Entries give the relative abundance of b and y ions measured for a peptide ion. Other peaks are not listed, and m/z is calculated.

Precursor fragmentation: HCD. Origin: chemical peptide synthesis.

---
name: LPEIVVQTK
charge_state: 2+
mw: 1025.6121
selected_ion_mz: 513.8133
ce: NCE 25
MZ: [147.113,211.144,238.147,248.160,287.682,340.187,344.224,376.219,408.745,453.271,457.271,475.287,552.339,574.356,651.408,687.440,779.466,816.483,880.514,913.535]
rel_int: [0.01,0.07,0.01,0.02,0.01,0.06,0.01,0.02,0.01,0.03,1.00,0.05,0.01,0.09,0.01,0.08,0.01,0.12,0.01,0.06]
assignment: ["y1","b2","y4^2","y2","y5^2","b3","y6^2","y3","y7^2","b4","y8^2","y4","b5","y5","b6","y6","b7","y7","b8","y8"]

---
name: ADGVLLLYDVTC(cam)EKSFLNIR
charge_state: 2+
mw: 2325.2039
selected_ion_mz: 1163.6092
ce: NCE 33
MZ: [175.119,187.071,244.093,288.203,343.161,402.246,456.245,515.330,569.329,634.327,662.398,682.413,749.430,822.906,877.525,879.448,935.990,960.504,992.532,1006.568,1166.599,1267.646,1366.715,1481.742,1644.805,1757.889]
rel_int: [0.28,0.04,0.48,0.12,0.84,0.27,0.85,0.20,1.00,0.06,0.17,0.24,0.45,0.04,0.36,0.13,0.10,0.04,0.04,0.17,0.24,0.44,0.29,0.30,0.21,0.05]
assignment: ["y1","b2","b3","y2","b4","y3","b5","y4","b6","y10^2","y5","b7","y6","y13^2","y7","y14^2","y15^2","b9","y16^2","y8","y9","y10","y11","y12","y13","y14"]

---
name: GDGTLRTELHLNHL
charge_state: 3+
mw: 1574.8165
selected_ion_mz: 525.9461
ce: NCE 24
MZ: [132.102,173.056,269.161,317.177,373.719,383.204,496.288,540.775,597.317,623.357,633.347,654.339,673.881,702.391,722.868,746.431,830.400,943.484]
rel_int: [0.44,0.23,0.09,0.43,0.69,0.14,0.27,0.39,0.11,0.22,0.20,0.26,0.09,1.00,0.82,0.08,0.41,0.25]
assignment: ["y1","b2","y2","y5^2","y6^2","y3","y4","b10^2","b11^2","y10^2","y5","b12^2","y11^2","y12^2","b13^2","y6","b8","b9"]

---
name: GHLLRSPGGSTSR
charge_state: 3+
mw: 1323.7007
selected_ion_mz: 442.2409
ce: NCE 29
MZ: [175.119,195.088,289.182,308.172,331.167,332.698,409.735,452.733,507.252,509.275,564.274,565.817,661.326,748.358]
rel_int: [0.02,0.31,0.01,0.06,0.02,0.01,0.01,0.06,0.02,0.40,0.03,1.00,0.04,0.02]
assignment: ["y1","b2","b5^2","b3","y7^2","b6^2","b8^2","y9^2","y5","y10^2","y6","y11^2","y7","y8"]

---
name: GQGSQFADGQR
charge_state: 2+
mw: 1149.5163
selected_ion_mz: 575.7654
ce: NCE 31
MZ: [175.119,186.087,243.109,273.635,303.178,330.141,347.169,360.199,411.199,454.715,458.199,475.226,546.263,547.255,605.268,676.305,693.331,791.332,821.390,908.422,965.444]
rel_int: [0.10,0.47,0.14,0.01,0.02,0.06,0.03,0.61,0.01,0.01,0.04,0.31,0.68,0.13,0.02,0.04,0.83,0.01,0.29,0.22,1.00]
assignment: ["y1","b2","b3","y5^2","y2","b4","y6^2","y3","y7^2","y8^2","b5","y4","y5","y10^2","b6","b7","y6","b8","y7","y8","y9"]

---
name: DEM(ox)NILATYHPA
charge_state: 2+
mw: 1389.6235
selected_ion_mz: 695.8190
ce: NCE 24
MZ: [187.108,245.077,324.167,392.112,487.230,506.155,573.784,588.278,602.769,619.239,659.315,732.323,772.399,803.360,885.483,904.408,999.526,1067.471,1146.561,1204.530]
rel_int: [0.12,0.04,0.17,0.15,0.09,0.28,0.15,0.40,0.02,0.48,0.53,0.10,1.00,0.07,0.09,0.02,0.16,0.02,0.02,0.03]
assignment: ["y2","b2","y3","b3","y4","b4","y10^2","y5","b10^2","b5","y6","b6","y7","b7","y8","b8","y9","b9","y10","b10"]

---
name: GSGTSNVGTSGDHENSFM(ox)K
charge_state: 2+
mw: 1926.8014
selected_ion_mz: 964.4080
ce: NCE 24
MZ: [147.113,294.148,303.130,441.217,504.205,528.249,603.273,642.292,663.275,761.342,769.831,771.334,813.347,863.870,891.355,892.381,908.393,1020.423,1080.442,1157.482,1167.474,1268.521,1286.524,1325.543,1400.567,1424.611,1538.654,1625.686,1634.668]
rel_int: [0.06,0.16,0.05,0.07,0.08,0.10,0.41,0.20,0.05,0.06,0.25,0.15,0.28,0.05,0.17,0.29,0.27,0.12,0.24,0.07,0.29,0.21,0.07,1.00,0.09,0.19,0.05,0.06,0.08]
assignment: ["y1","y2","b4","y3","b6","y4","b7","y5","y12^2","b9","y14^2","y6","y15^2","y16^2","b18^2","y17^2","y7","b12","y9","b13","y10","y11","b14","y12","b15","y13","y14","y15","b17"]

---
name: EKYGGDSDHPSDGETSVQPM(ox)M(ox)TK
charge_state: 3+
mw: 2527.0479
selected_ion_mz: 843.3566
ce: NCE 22
MZ: [258.145,395.196,421.208,478.230,535.251,543.728,587.244,639.284,644.757,650.278,673.268,737.789,767.343,770.337,788.313,831.829,838.866,852.337,866.411,881.364,939.896,945.393,953.443,989.396,993.919,1025.920,1054.431,1135.962,1240.555]
rel_int: [0.17,0.06,0.27,0.07,0.05,0.05,0.08,0.97,0.36,0.19,0.05,0.32,0.42,0.76,0.29,0.22,0.16,0.08,0.21,0.48,0.22,0.85,0.17,0.36,0.06,0.10,0.55,1.00,0.13]
assignment: ["b2","y3","b3","b4","b5","b10^2","b11^2","y5","b12^2","b6","b13^2","b14^2","y6","y14^2","b15^2","b16^2","y15^2","b8","y7","b17^2","y17^2","b18^2","y8","b9","b19^2","y19^2","y20^2","y21^2","y11"]